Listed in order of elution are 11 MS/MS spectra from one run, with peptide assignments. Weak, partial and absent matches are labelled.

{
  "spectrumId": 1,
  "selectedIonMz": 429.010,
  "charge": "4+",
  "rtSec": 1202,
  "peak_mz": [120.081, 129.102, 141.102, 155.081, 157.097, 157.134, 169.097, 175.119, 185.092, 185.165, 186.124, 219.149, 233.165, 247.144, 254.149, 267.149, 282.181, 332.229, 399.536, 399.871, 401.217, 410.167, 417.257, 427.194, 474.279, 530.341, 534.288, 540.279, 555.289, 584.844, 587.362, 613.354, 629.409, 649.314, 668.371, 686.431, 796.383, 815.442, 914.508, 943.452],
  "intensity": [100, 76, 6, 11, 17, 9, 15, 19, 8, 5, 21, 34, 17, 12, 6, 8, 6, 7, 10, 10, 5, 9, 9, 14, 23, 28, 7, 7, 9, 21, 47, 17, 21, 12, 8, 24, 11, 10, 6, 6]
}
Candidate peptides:
1. VFIKPGTGNIVINK[+57.0215]R (likely, 65%)
Peak labels: F immonium (120.081) | internal PG (155.081) | y1 (175.119) | a2 (219.149) | b2 (247.144) | internal PGTGN (427.194) | y3 (474.279) | internal PGTGNI (540.279) | y4 (587.362) | y11++ (613.354) | y5 (686.431) | b9 (914.508)

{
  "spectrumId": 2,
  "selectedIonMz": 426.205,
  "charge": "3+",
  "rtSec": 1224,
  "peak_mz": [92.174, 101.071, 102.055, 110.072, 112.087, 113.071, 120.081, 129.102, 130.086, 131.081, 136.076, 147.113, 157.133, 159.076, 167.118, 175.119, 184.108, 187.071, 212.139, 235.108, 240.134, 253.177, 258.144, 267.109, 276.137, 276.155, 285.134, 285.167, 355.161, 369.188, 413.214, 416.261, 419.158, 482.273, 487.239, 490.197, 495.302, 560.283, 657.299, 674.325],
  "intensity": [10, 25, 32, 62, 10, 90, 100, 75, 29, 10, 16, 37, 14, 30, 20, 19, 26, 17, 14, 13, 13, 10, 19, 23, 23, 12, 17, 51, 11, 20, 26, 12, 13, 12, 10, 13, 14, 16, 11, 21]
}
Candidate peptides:
1. [+57.0215]-M[+15.9949]VDALNFHEK (likely, 75%)
Peak labels: E immonium (102.055) | H immonium (110.072) | F immonium (120.081) | y1-H2O (129.102) | y1-NH3 (130.086) | y1 (147.113) | b2-CH4SO (240.134) | y2-H2O (258.144) | a2 (276.137) | y2 (276.155) | b3-CH4SO (355.161) | y3 (413.214) | b3 (419.158) | y8++ (487.239) | b4 (490.197) | y4 (560.283) | y5-NH3 (657.299) | y5 (674.325)

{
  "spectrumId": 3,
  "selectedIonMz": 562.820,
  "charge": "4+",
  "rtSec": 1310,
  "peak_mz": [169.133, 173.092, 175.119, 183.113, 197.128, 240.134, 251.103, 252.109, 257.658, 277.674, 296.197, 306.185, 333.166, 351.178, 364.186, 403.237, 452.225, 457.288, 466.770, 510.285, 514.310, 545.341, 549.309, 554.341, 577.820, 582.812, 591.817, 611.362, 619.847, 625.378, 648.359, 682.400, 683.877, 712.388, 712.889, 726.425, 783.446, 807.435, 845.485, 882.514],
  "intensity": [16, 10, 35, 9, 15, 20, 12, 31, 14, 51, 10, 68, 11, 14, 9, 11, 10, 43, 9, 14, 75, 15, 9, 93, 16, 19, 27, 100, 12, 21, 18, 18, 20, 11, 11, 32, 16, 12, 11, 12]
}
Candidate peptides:
1. HNVTK[+57.0215]PVVSYIAGVTAPPGKR (likely, 70%)
Peak labels: internal PV-CO (169.133) | internal TA (173.092) | y1 (175.119) | internal PV (197.128) | internal SY (251.103) | b2 (252.109) | y5++ (277.674) | internal PVV (296.197) | b3-H2O (333.166) | b3 (351.178) | internal SYI (364.186) | b4 (452.225) | y4 (457.288) | b8++ (466.770) | b9++ (510.285) | y5 (554.341) | b10-H2O++ (582.812) | b10++ (591.817) | y6 (625.378) | b11++ (648.359) | b12++ (683.877) | b13++ (712.388) | b13++ isotope (712.889) | y7 (726.425) | y9 (882.514)

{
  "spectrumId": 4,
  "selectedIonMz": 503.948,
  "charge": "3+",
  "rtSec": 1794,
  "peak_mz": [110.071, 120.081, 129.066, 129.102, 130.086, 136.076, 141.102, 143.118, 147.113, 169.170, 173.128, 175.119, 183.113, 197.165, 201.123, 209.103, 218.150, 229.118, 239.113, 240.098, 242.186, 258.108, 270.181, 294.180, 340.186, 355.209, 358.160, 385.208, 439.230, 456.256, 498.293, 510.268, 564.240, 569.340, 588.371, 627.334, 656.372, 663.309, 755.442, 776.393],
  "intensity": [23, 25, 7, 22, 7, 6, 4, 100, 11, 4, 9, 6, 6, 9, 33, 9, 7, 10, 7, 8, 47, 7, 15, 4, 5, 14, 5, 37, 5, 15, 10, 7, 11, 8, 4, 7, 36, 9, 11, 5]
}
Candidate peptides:
1. [+57.0215]-LVDIEQVSLTHAK (likely, 75%)
Peak labels: H immonium (110.071) | y1-H2O (129.102) | y1-NH3 (130.086) | a1 (143.118) | y1 (147.113) | y2-NH3 (201.123) | internal HA (209.103) | y2 (218.150) | internal DI (229.118) | internal TH (239.113) | internal EQ-H2O (240.098) | a2 (242.186) | internal EQ (258.108) | b2 (270.181) | y3 (355.209) | internal DIE (358.160) | b3 (385.208) | y4-NH3 (439.230) | y4 (456.256) | b4 (498.293) | y5 (569.340) | b5 (627.334) | y6 (656.372) | y7 (755.442)

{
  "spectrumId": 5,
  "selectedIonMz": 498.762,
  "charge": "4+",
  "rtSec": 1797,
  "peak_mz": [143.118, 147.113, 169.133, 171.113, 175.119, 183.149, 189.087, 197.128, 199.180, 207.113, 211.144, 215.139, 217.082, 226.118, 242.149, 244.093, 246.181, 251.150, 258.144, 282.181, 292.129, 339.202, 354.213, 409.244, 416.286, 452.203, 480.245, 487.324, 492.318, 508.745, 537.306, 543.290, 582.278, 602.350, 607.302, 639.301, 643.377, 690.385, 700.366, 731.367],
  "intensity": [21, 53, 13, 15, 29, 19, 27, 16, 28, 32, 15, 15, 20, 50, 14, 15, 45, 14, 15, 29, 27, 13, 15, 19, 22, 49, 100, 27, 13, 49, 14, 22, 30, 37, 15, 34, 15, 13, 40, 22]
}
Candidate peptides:
1. KPGM[+15.9949]DRSDLFNIN[+0.9840]AGIVK (probable, 90%)
2. KP[+15.9949]GMDRSDLFNIN[+0.9840]AGIVK (unlikely, 10%)
The site of the modification is ambiguous.
Elemental formula: C86H142N24O28S
Monoisotopic mass: 1991.0146 Da
Protein: Malate dehydrogenase (mdh, B6EL39)
Protein positions: 82-99
Order not shown by the fragments: K1-D8, G15-I16
Peak labels (first sequence): y1 (147.113) | internal AGI (242.149) | internal N[+0.9840]AG (244.093) | y2 (246.181) | y4 (416.286) | b8++ (452.203) | y5 (487.324) | b9++ (508.745) | b10++ (582.278) | y6 (602.350) | b11++ (639.301)

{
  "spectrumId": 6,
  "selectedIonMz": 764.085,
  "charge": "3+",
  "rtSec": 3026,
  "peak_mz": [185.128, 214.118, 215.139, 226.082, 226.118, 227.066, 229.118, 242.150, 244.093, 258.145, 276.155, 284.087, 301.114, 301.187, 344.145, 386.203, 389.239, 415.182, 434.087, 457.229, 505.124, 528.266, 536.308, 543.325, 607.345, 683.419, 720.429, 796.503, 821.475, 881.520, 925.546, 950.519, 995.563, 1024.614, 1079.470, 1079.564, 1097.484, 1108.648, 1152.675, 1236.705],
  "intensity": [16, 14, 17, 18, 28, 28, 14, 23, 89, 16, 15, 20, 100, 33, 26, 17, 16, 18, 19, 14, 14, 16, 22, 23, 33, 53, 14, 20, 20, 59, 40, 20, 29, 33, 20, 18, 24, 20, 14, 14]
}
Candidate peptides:
1. DQGIALDDLLQLNPQIKNPK[+57.0215] (unlikely, 25%)
2. DQGIALDDLLQLNPQIK[+57.0215]NPK (unlikely, 5%)
The site of the modification is ambiguous.
Peak labels (first sequence): internal IA (185.128) | b2-H2O (226.082) | internal PQ (226.118) | b2-NH3 (227.066) | internal LD (229.118) | internal LQ (242.150) | b2 (244.093) | b3-NH3 (284.087) | b3 (301.114) | y2 (301.187) | internal LDD (344.145) | internal ALDD (415.182) | internal LDDL (457.229) | y4 (543.325) | y7 (881.520) | y8 (995.563) | y9 (1108.648) | y10 (1236.705)

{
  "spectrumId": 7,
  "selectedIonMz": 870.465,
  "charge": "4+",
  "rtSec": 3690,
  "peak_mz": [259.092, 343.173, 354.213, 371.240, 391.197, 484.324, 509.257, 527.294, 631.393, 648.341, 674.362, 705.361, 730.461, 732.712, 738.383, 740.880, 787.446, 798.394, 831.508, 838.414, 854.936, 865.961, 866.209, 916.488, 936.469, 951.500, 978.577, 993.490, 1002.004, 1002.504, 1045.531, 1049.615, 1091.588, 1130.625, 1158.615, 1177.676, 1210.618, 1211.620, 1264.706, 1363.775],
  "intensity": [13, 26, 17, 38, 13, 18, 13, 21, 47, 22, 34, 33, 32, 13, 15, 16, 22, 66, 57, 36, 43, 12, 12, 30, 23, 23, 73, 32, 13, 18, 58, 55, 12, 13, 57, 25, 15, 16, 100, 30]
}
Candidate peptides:
1. RADAIFIEELHNADLYNKVSQAFTVFLPVR selected as M+2 (confident, 99%)
Elemental formula: C160H246N42O45
Monoisotopic mass: 3475.8252 Da
Protein: GMP synthase [glutamine-hydrolyzing] (guaA, B6EGZ6)
Protein positions: 418-447
Order not shown by the fragments: R1-D3, A4-I5, P28-R30
Peak labels: internal EE (259.092) | b3 (343.173) | y3-NH3 (354.213) | y3 (371.240) | internal LYN (391.197) | y4 (484.324) | b5 (527.294) | y5 (631.393) | b11++ (648.341) | b6 (674.362) | b12++ (705.361) | y6 (730.461) | b19+++ (738.383) | b13++ (740.880) | b7 (787.446) | b14++ (798.394) | y7 (831.508) | b15++ (854.936) | b8 (916.488) | b16++ (936.469) | y8 (978.577) | b17++ (993.490) | b9 (1045.531) | y9 (1049.615) | y19++ (1091.588) | a10 (1130.625) | b10 (1158.615) | y10 (1177.676) | y11 (1264.706) | y12 (1363.775)

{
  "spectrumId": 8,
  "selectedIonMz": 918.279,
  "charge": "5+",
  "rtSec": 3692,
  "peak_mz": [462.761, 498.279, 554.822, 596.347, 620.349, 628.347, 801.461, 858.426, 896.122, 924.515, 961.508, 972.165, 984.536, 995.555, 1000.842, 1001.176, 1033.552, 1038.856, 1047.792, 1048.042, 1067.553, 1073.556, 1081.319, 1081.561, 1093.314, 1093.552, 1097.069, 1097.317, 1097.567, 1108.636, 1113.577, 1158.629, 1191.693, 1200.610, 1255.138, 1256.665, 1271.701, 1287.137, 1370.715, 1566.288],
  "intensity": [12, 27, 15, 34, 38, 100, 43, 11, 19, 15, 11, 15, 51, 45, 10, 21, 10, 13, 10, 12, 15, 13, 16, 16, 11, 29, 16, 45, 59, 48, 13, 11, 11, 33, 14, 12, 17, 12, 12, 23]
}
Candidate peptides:
1. TVPTLVDRELALYNSNIIMEYLDERFPHPPLM[+15.9949]PVYPVAR selected as M+2 (possible, 50%)
Peak labels: y11-CH4SO++ (596.347) | y11++ (628.347) | y7 (801.461) | y21+++ (858.426) | y22+++ (896.122) | y16++ (961.508) | y25+++ (1000.842) | y25+++ isotope (1001.176) | y26+++ (1038.856) | y10 (1158.629) | y11-CH4SO (1191.693) | y21-CH4SO++ (1255.138) | y21++ (1287.137)

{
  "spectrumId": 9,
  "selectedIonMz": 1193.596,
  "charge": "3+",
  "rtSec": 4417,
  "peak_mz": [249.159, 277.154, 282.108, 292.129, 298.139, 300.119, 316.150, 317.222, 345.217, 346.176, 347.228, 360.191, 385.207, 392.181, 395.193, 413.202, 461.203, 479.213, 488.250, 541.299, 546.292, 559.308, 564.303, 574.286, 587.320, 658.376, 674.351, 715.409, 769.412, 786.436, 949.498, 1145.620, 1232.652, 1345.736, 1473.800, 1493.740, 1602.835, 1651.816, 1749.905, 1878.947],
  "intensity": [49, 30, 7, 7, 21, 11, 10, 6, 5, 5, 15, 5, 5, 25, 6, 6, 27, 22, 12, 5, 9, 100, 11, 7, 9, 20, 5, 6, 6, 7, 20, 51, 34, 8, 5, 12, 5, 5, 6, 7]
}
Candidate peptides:
1. YLDSIGLDTYLDMAKEFEQLSPVYQVPDSIK selected as M+1 (confident, 99%)
Elemental formula: C163H249N35O53S
Monoisotopic mass: 3576.7586 Da
Protein: Fatty acid oxidation complex subunit alpha (fadB, B6EGU2)
Protein positions: 674-704
Order not shown by the fragments: Y1-L2, G6-K15, P22-V23, P27-D28, S29-K31
Peak labels: a2 (249.159) | b2 (277.154) | internal PDS-H2O (282.108) | internal YQ (292.129) | internal LDS-H2O (298.139) | internal PDS (300.119) | internal LDS (316.150) | y3 (347.228) | internal PVY (360.191) | y7-NH3++ (385.207) | b3 (392.181) | internal PDSI (413.202) | b4-H2O (461.203) | b4 (479.213) | internal PVYQ (488.250) | y5-H2O (541.299) | y5 (559.308) | y10-H2O++ (564.303) | b5-H2O (574.286) | internal PVYQV (587.320) | y6 (658.376) | y7-NH3 (769.412) | y7 (786.436) | y8 (949.498) | y10 (1145.620) | y11 (1232.652) | y12 (1345.736) | y13 (1473.800) | y26++ (1493.740) | y14 (1602.835) | y15 (1749.905) | y16 (1878.947)

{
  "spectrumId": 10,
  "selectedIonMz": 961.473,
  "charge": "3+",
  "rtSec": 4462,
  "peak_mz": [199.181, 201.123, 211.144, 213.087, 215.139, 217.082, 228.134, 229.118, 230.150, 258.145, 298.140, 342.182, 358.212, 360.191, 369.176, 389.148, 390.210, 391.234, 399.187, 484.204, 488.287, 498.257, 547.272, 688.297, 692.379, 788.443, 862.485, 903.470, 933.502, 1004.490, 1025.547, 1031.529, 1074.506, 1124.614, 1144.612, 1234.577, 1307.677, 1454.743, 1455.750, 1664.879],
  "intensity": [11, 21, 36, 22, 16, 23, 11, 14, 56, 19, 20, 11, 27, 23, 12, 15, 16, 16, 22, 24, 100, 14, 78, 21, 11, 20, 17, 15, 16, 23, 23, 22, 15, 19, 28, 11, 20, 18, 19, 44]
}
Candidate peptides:
1. C[+57.0215]LDEGIIASPAEADMALVYGLGFPPFK selected as M+1 (probable, 90%)
Elemental formula: C132H201N29O39S2
Monoisotopic mass: 2880.4078 Da
Protein: Fatty acid oxidation complex subunit alpha (fadB, B6EGU2)
Protein positions: 642-668
Order not shown by the fragments: C1-D3, E4-I6, I7-L17, G20-L21, G22-F23, P25-K27
Peak labels: internal GLG (228.134) | internal PAE (298.140) | internal FPP (342.182) | internal PAEA (369.176) | b3 (389.148) | y3 (391.234) | internal PAEAD (484.204) | y4 (488.287) | b6 (688.297) | y6 (692.379) | y8 (862.485) | y9 (1025.547) | y10 (1124.614)

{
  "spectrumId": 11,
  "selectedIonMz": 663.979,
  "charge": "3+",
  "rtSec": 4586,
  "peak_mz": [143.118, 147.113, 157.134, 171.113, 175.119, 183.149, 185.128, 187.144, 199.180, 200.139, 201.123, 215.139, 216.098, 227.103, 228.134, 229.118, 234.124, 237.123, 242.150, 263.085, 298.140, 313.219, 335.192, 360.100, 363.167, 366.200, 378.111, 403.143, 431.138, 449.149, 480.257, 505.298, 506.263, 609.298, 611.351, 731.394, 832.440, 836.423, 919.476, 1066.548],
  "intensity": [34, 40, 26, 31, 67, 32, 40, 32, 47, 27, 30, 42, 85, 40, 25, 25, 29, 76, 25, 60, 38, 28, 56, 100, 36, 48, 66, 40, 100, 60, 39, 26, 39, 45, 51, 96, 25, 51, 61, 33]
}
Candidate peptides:
1. C[+39.9949]FSAITNFFSTPEAVSTK (likely, 70%)
Peak labels: internal AV-CO (143.118) | y1 (147.113) | internal AI-CO (157.134) | internal AV (171.113) | internal AI (185.128) | internal IT-CO (187.144) | internal IT (215.139) | internal TN (216.098) | internal PE (227.103) | a2 (263.085) | internal PEA (298.140) | y3 (335.192) | b3-H2O (360.100) | internal TNF (363.167) | y7++ (366.200) | b3 (378.111) | b4-H2O (431.138) | b4 (449.149) | y5 (505.298) | y7 (731.394) | y8 (832.440) | y9 (919.476) | y10 (1066.548)

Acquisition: Sampled organism(s): Aliivibrio salmonicida LFI1238. Sample details: strain: LFI1238; medium: minimal medium with 1% beta-chitin as sole carbon source; time: mid-exponential phase. The proteins underwent trypsin digestion. The instrument was Q Exactive, and the fragmentation method was HCD.